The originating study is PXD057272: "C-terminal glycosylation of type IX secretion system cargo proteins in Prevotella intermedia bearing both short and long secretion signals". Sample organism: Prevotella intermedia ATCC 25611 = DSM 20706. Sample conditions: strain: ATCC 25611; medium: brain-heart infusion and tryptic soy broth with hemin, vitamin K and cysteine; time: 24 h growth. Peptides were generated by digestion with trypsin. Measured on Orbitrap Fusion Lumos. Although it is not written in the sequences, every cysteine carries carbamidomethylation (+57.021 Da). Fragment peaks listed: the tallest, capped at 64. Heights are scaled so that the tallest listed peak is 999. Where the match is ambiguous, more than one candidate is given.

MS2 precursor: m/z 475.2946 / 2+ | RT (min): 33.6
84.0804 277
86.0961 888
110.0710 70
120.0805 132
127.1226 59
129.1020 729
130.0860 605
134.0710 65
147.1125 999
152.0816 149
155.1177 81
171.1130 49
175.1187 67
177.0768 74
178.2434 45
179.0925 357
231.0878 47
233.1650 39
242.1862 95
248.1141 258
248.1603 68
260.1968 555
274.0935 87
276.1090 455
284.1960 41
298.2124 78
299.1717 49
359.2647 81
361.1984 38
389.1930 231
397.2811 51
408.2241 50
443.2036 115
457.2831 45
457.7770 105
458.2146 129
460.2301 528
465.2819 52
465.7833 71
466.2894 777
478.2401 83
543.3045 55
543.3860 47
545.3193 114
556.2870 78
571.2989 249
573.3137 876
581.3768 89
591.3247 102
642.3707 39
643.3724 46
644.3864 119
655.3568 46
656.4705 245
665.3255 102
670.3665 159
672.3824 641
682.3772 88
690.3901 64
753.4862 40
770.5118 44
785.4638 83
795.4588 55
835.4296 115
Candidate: (ac)-HNLALVLK [90%]
Formula: C44H76N12O11
Calculated mass: 948.5757 Da
Cleavages seen: 7 of 7
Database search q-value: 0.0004
Residues whose order the peaks leave open: none
Explained peaks: imm K-NH3 (84.0804), imm L/I (86.0961), imm H (110.0710), y1-H2O (129.1020), y1-NH3 (130.0860), y1 (147.1125), a1 (152.0816), y2-H2O (242.1862), y2 (260.1968), b2-H2O (276.1090), ALV internal (284.1960), LAL internal (298.2124), NLA internal (299.1717), y3 (359.2647), b3-H2O (389.1930), LALV internal (397.2811), b4-H2O (460.2301), prec-H2O^2+ (466.2894), b4 (478.2401), y5 (543.3860), b5-H2O (573.3137), b5 (591.3247), y6 (656.4705), b6-H2O (672.3824), b6 (690.3901), y7-NH3 (753.4862), y7 (770.5118), b7-H2O (785.4638)